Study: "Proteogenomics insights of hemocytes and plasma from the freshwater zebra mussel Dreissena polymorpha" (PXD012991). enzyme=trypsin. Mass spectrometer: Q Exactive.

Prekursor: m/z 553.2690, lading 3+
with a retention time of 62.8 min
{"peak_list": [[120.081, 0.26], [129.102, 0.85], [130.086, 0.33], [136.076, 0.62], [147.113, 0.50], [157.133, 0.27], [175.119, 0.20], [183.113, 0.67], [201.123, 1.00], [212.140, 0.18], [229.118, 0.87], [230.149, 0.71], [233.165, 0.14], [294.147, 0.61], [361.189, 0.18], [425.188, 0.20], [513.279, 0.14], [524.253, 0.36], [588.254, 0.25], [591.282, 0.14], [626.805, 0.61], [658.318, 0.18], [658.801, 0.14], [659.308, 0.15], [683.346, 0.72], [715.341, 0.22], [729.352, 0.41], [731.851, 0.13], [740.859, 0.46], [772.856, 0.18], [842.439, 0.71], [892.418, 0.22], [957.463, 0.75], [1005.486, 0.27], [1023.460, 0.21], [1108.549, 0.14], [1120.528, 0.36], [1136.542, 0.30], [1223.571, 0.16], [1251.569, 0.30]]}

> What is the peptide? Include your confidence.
{"LDLAGRDLTDYMM(+15.99)K": "probable"}

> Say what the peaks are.
y1-18 129.102, y1-17 130.086, immonium Y 136.076, y1 147.113, a2 201.123, b2 229.118, y2-64 230.149, y2 294.147, y3-64 361.189, y3 425.188, y4-64 524.253, y4 588.254, y11-64(2+) 626.805, y11(2+) 658.801, y11(2+) M+1 659.308, y12-64(2+) 683.346, y12(2+) 715.341, y13-64(2+) 740.859, y13(2+) 772.856

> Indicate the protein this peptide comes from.
Actin (DPMN_090930, A0A9D4KZI6), residues 179 to 192; the same sequence is also encoded elsewhere (other genes: 2).

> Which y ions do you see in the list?
y1, y2, y3, y4, y11, y12 and y13.